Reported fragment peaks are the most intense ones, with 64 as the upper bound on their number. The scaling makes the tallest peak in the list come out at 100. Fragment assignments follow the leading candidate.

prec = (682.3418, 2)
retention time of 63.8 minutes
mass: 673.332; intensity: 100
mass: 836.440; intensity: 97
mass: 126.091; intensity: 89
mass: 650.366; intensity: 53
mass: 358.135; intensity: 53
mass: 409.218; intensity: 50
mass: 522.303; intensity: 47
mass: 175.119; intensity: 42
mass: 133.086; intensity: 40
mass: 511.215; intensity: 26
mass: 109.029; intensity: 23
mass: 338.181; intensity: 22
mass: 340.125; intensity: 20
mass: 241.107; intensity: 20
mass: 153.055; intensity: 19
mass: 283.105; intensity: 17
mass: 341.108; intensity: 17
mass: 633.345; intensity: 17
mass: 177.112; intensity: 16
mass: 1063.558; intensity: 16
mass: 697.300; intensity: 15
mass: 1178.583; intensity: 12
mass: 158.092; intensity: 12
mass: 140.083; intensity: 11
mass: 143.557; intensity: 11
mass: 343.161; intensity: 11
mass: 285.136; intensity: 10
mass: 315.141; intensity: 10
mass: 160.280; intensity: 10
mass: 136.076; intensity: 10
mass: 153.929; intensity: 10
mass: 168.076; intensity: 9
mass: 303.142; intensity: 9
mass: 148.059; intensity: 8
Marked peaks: 126.091 = imm K(ac)-NH3, 136.076 = imm Y, 158.092 = a2, 168.076 = b2-H2O, 175.119 = y1, 283.105 = b3-H2O, 338.181 = y2, 340.125 = b4-H2O, 341.108 = b4-NH3, 343.161 = DGK[+42.0106] internal, 358.135 = b4, 409.218 = y3, 511.215 = b5-NH3, 522.303 = y4, 650.366 = y5, 673.332 = p-H2O^2, 697.300 = b6-NH3, 836.440 = y6, 1063.558 = y8, 1178.583 = y9
ID: QGDGK[+42.0106]WQLAYR
Assignment confidence: high, 99%
Molecular formula: C61H90N18O18
Precursor mass error: +0.7 ppm
Cleavages seen: 9 of 10
Species: Mus musculus
Observed mass: 1362.669 Da
Stretches of unproven order: Q1-G2

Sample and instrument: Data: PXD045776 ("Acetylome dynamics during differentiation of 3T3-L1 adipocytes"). The sample was taken from Mus musculus. Urea lysis, reduction, alkylation, trypsin digestion; acetyl-lysine peptide immunoaffinity enrichment (PTMScan kit); label-free nano-LC (C18, 170 min gradient) on Q Exactive HF, positive mode, data-dependent top 10 acquisition. Experimental condition: strain: 3T3-L1; material: differentiating adipocyte cells; extract: acetyl-lysine peptide immunoaffinity enrichment. Digested with trypsin. Spectrometer: Q Exactive HF.